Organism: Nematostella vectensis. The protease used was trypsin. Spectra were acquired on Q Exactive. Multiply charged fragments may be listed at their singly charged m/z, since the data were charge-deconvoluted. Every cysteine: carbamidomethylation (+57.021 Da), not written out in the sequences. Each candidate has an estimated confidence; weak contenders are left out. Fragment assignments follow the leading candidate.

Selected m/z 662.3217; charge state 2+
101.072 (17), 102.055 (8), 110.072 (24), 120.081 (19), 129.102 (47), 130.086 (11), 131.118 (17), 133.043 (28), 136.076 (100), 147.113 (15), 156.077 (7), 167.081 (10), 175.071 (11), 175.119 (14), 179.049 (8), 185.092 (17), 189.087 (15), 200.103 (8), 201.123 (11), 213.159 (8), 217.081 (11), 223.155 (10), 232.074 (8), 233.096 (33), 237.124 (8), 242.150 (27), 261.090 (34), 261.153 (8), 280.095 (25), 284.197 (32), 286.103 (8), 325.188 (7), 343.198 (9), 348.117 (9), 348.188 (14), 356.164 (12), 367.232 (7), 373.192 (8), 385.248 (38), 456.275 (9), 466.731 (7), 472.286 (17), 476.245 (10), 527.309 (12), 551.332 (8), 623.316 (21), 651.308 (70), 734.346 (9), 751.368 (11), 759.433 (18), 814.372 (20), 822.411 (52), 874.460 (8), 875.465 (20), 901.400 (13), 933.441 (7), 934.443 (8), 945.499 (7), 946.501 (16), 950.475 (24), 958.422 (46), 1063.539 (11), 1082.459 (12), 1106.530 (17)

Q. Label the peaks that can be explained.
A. {"immonium Q": 101.072, "a1": 102.055, "immonium F": 120.081, "y1-H2O": 129.102, "y1-NH3": 130.086, "y1": 147.113, "a2": 233.096, "b2": 261.090, "y2": 261.153, "y3": 348.188, "b3-H2O": 356.164, "int(MLQ)": 373.192, "y8-H2O(2+)": 466.731, "y4": 476.245, "y5": 623.316, "y6-NH3": 734.346, "y6": 751.368, "y7": 822.411, "y8-NH3": 933.441, "y8-NH3 13C": 934.443, "y8": 950.475, "y9": 1063.539}

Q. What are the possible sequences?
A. EMLQAQFQSNK 99%

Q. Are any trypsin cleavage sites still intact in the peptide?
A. No missed sites.

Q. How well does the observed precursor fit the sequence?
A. By calculation the m/z is 662.3217, which means an error of 0.0 ppm.

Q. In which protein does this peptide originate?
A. VPS37 C-terminal domain-containing protein (NEMVEDRAFT_v1g233669, A7SWG3), residues 96 to 106.